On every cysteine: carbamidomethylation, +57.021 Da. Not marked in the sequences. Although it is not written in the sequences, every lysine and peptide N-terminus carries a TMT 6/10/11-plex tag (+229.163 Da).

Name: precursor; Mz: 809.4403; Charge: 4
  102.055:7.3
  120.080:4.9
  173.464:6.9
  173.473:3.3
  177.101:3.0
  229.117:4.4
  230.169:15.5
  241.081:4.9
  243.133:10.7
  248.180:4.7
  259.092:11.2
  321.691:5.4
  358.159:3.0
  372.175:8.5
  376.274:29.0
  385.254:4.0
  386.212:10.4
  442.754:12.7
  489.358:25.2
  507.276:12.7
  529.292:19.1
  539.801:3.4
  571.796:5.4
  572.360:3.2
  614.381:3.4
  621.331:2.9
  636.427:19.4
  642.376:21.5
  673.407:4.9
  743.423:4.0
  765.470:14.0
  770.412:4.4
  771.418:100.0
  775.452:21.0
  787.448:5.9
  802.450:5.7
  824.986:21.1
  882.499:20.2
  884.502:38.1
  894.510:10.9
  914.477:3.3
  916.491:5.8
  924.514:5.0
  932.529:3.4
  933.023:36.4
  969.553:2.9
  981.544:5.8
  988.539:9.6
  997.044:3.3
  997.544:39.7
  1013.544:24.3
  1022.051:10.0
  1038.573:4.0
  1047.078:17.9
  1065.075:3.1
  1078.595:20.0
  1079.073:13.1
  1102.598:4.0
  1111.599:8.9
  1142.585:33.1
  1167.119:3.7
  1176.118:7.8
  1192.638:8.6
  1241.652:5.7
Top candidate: ANNLEIEEVETDVKNPSEEFLK
Estimated probability: 99%
Close rivals: none
Calculated monoisotopic mass: 3233.7276 Da; Precursor mass error: +1.4 ppm; Bond coverage: 19 of 21; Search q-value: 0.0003; Organism: Chaetomium thermophilum; Precursor neutral mass: 3233.732 Da; Order not fixed by the main ion series: A1-N3
Peak annotations: E immonium at 102.055, F immonium at 120.080, int. EV at 229.117, whole tag at 230.169, int. EE-H2O at 241.081, int. LE at 243.133, int. EE at 259.092, int. EEV at 358.159, int. EIE at 372.175, y(1) at 376.274, y(2) at 489.358, b(3) at 529.292, y(7)²⁺ at 539.801, int. DVK at 572.360, a(4) at 614.381, y(3) at 636.427, b(4) at 642.376, int. TDVK at 673.407, a(5) at 743.423, y(4) at 765.470, b(5) at 771.418, y(9)²⁺ at 775.452, y(10)²⁺ at 824.986, y(11)²⁺ at 882.499, b(6) at 884.502, y(5) at 894.510, y(12)-NH3²⁺ at 924.514, y(12)²⁺ at 933.023, y(6) at 981.544, y(13)-H2O²⁺ at 988.539, y(13)²⁺ at 997.544, b(7) at 1013.544, b(14)²⁺ at 1022.051, y(14)-NH3²⁺ at 1038.573, y(14)²⁺ at 1047.078, y(7) at 1078.595, b(15)²⁺ at 1079.073, y(15)-H2O²⁺ at 1102.598, y(15)²⁺ at 1111.599, b(8) at 1142.585, y(16)-H2O²⁺ at 1167.119, y(16)²⁺ at 1176.118, y(8) at 1192.638, b(9) at 1241.652

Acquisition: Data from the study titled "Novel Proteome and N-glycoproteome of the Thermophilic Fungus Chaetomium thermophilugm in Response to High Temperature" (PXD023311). The sample derives from Thermochaetoides thermophila. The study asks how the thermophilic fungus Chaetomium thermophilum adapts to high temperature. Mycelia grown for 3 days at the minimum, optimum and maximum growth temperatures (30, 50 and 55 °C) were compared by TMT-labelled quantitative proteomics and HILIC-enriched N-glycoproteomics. Recorded for this sample: strain: CGMCC 3.17990; material: mycelium; medium: CCM medium; time: 3 days growth; temperature: 30, 50 and 55 °C mixed in one TMT set; fraction: 7. The digestion used trypsin. Instrument used: Q Exactive Plus. Fragmentation used: HCD.